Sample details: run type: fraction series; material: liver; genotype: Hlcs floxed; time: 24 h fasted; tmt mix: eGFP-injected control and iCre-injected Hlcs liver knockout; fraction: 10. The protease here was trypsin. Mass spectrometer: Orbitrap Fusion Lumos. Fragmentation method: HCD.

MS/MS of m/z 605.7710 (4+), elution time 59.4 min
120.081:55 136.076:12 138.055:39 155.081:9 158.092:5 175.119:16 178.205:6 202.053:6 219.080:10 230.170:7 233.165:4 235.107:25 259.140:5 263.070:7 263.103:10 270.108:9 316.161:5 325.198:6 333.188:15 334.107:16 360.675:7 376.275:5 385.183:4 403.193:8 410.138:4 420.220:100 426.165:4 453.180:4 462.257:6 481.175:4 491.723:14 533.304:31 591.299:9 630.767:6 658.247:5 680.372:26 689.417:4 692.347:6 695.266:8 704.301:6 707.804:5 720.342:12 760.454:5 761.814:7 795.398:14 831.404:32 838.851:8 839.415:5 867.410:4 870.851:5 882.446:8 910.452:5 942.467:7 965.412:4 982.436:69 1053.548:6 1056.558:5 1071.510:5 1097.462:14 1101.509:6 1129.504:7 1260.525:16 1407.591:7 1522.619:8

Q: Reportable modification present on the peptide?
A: Yes, it is modified: oxidation on M2.

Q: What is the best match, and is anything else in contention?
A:
1) AM[+15.9949]DFYDPARHEEFDFISGTR	very strong

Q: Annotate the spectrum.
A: {"y4+": 420.220, "imm(F)": 120.081, "y14++": 831.404, "y5+": 533.304, "y6+": 680.372, "int(DF-CO)": 235.107, "y1+": 175.119, "b3+": 334.107, "y3+": 333.188, "y7+": 795.398, "imm(Y)": 136.076, "int(PARHEE)": 720.342, "int(DF)": 263.103, "b2+": 219.080, "b3-CH4SO+": 270.108, "b2-CH4SO+": 155.081, "int(PARHE)": 591.299, "y4-NH3+": 403.193, "b6-CH4SO+": 695.266, "y8+": 942.467, "int(M[+15.9949]D)": 263.070, "int(PAR)": 325.198, "int(PARH)": 462.257, "y1-NH3+": 158.092, "y2-NH3+": 259.140, "b14++": 870.851, "y9+": 1071.510, "y3-NH3+": 316.161, "a4+": 453.180, "int(DFY)": 426.165, "b4+": 481.175, "int(M[+15.9949]DF)": 410.138}

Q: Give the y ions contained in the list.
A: y1, y3, y4, y5, y6, y7, y8, y9 and y14.